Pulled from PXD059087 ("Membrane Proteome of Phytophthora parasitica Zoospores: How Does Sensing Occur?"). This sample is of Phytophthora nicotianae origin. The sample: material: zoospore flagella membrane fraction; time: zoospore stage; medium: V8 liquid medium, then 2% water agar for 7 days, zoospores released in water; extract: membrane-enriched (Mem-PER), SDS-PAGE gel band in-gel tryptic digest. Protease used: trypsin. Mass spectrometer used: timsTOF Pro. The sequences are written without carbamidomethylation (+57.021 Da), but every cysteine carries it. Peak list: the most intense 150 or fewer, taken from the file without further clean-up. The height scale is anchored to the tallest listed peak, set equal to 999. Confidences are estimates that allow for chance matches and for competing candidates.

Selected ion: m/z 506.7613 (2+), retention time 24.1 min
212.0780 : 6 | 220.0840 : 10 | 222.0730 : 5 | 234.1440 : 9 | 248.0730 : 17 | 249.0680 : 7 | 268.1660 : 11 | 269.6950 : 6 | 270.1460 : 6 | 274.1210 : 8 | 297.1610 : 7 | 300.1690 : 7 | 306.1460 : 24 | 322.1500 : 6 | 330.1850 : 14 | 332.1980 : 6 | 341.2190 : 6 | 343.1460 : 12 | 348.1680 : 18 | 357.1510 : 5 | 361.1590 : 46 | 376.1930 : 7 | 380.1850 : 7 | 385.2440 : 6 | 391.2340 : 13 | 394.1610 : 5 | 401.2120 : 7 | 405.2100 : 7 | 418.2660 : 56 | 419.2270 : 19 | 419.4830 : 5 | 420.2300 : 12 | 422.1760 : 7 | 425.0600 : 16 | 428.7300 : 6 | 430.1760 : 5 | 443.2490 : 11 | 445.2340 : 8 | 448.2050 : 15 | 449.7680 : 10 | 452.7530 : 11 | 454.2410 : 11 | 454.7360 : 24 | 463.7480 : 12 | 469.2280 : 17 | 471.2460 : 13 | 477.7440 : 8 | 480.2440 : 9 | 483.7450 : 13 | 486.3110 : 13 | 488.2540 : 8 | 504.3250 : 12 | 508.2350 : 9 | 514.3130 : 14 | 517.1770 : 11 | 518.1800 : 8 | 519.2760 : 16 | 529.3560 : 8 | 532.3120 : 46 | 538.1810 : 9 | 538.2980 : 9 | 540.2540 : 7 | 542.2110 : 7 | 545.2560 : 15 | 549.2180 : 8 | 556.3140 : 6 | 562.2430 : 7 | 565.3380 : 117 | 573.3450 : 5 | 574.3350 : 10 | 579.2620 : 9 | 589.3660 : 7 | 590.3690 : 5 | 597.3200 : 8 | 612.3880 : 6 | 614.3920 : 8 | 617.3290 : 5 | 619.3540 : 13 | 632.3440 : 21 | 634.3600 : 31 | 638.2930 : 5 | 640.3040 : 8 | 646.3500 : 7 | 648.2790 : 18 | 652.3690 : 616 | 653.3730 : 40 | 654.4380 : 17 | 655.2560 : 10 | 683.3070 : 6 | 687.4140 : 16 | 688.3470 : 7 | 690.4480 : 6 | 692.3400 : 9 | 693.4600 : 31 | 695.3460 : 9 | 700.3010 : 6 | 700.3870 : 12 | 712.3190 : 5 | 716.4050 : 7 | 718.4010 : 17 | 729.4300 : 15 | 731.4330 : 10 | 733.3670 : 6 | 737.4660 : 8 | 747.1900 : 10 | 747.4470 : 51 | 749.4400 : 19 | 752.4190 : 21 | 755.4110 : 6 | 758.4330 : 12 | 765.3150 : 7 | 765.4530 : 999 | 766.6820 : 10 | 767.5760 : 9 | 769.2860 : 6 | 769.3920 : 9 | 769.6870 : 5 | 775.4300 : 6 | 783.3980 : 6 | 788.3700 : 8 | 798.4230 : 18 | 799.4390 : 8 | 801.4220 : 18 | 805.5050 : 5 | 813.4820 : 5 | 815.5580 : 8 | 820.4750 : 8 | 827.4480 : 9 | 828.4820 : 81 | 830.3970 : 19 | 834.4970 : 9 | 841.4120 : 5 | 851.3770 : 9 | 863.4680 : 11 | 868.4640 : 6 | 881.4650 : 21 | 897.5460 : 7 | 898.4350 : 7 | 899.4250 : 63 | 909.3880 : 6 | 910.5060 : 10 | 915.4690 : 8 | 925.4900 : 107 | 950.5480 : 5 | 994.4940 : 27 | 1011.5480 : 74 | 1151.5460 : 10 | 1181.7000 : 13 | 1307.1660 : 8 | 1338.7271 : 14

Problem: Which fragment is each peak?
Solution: 765.4530: y7, 652.3690: y6, 565.3380: y5, 925.4900: y8, 418.2660: y4, 747.4470: y7-H2O, 361.1590: b3, 653.3730: y6 isotope, 634.3600: y6-H2O, 306.1460: internal SFA, 454.7360: y8-NH3 2+, 648.2790: b6-H2O, 248.0730: b2, 343.1460: b3-H2O, 454.2410: y8-H2O 2+, 234.1440: y2, 332.1980: internal FAL, 430.1760: b4-H2O

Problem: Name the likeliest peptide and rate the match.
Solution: SCLSFALSK
ID confidence: almost certain
Also possible: none close

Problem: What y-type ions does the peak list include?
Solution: y2, y4, y5, y6, y7 and y8.

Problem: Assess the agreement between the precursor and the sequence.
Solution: With a calculated m/z of 506.7602, the error comes to +2.1 ppm.